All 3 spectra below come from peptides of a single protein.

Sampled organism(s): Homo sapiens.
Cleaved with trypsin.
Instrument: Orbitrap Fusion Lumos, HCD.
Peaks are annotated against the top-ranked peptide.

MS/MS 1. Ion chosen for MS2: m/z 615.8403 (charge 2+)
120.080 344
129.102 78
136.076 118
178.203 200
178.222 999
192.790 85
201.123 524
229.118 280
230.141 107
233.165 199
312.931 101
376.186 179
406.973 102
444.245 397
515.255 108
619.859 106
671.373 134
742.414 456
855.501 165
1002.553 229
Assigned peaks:
- y4, 444.245
- y6 +NL, 671.373
- y7 +A, 742.414
- y8 +L, 855.501
- y9 +F, 1002.553
- b2 +DI, 229.118
- b3 +F, 376.186
- y1-18, 129.102
- a2, 201.123
- immonium F, 120.080
Top candidate: DIFLANLPEAK
Confidence: 99%

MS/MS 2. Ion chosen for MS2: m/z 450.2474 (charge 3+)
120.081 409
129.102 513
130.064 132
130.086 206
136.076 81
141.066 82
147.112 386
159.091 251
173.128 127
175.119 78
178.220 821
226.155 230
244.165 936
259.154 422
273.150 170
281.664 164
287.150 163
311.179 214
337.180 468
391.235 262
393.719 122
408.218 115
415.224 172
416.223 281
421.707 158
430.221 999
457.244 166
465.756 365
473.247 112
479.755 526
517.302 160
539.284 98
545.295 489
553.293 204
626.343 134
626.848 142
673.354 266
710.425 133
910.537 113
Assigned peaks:
- y1 +K, 147.112
- y2 +P, 244.165
- y3 +F, 391.235
- y10(2+), 626.343
- b3 +PGR, 311.179
- b5 +PH, 545.295
- b5(2+), 273.150
- b6 +Q, 673.354
- b6(2+), 337.180
- b7(2+) +W, 430.221
- b8(2+) +V, 479.755
- b9(2+) +F, 553.293
- y1-18, 129.102
- y1-17, 130.086
- y2-18, 226.155
- b7-17(2+), 421.707
- a5, 517.302
- immonium F, 120.081
- immonium W, 159.091
- y10(2+) iso1, 626.848
Top candidate: PGRPHQWVFPK
Confidence: 99%

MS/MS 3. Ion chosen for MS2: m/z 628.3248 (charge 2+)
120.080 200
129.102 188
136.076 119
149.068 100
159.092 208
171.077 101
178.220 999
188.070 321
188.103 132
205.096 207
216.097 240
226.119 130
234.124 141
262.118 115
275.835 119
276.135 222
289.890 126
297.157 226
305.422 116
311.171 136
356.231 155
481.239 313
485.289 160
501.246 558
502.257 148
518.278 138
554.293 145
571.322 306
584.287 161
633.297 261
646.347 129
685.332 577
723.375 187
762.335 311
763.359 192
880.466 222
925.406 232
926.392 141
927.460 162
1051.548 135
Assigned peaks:
- y1 +W, 205.096
- y2 +A, 276.135
- y4 +PQ, 501.246
- y6 +PS, 685.332
- y7 +K(gg), 927.460
- b2 +NT, 216.097
- b4 +LK(gg), 571.322
- b9, 1051.548
- b3-18, 311.171
- b4-17, 554.293
- a2, 188.103
- internal-PQA, 297.157
- internal-PSPQA, 481.239
- immonium W, 159.092
Top candidate: NTLK(gg)PSPQAW
Confidence: 99%

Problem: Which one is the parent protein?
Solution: E3 ubiquitin-protein ligase RNF213 (RNF213, Q63HN8).